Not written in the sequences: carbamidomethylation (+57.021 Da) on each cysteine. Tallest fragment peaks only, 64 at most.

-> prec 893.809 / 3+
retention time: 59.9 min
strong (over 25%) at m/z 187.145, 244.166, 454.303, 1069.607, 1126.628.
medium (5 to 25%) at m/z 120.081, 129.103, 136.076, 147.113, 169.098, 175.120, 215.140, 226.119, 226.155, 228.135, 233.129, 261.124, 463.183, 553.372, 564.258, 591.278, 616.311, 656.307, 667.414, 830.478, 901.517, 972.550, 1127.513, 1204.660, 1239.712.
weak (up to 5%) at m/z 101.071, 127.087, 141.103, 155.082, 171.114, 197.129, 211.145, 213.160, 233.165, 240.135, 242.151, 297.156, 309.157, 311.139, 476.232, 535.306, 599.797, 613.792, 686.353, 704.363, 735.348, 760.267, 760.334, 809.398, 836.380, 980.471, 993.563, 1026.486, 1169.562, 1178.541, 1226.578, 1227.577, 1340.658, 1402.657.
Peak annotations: 147.113 is y1+ +K, 244.166 is y2+ +P, 454.303 is y4+ +PL, 553.372 is y5+ +V, 667.414 is y6+ +N, 830.478 is y7+ +Y, 901.517 is y8+ +A, 972.550 is y9+ +A, 1069.607 is y10+ +P, 535.306 is y10++, 1126.628 is y11+ +G, 1239.712 is y12+ +L, 215.140 is b2+ +TI, 129.103 is y1-H2O+, 226.155 is y2-H2O+, 197.129 is b2-H2O+, 187.145 is a2+, 127.087 is internal GP-CO, 141.103 is internal PA-CO, 155.082 is internal GP, 169.098 is internal PA, 171.114 is internal LG, 211.145 is internal IP, 213.160 is internal VL, 226.119 is internal GPA, 233.129 is internal PY-CO, 240.135 is internal PAA, 261.124 is internal PY, 297.156 is internal GPAA, 463.183 is internal PYSD, 591.278 is internal PYSDK, 616.311 is internal PAAYNV, 704.363 is internal PYSDKL, 120.081 is imm(F), 136.076 is imm(Y)
Sequence: TIPYSDKLFEM[Oxidation]VLGPAAYNVPLPK 0.99
Mods: oxidation on M11
Formula: C126H195N27O35S
Calculated monoisotopic mass: 2678.4030 Da
Explained intensity: 81%
Cleavages seen: 12 of 23
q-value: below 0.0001
Protein match: MICOS complex subunit MIC60 (IMMT, Q16891)
Species: Homo sapiens
Neutral mass: 2678.405 Da
Stretches of unproven order: T1-I2, P3-V12, P21-L22

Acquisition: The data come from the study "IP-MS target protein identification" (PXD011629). Recorded for this sample: material: SDS-PAGE gel band of immunoprecipitate; treatment: immunoprecipitation with monoclonal antibody; extract: antibody pull-down, in-gel digest. Digestion of the proteins employed trypsin. Dissociation method: HCD.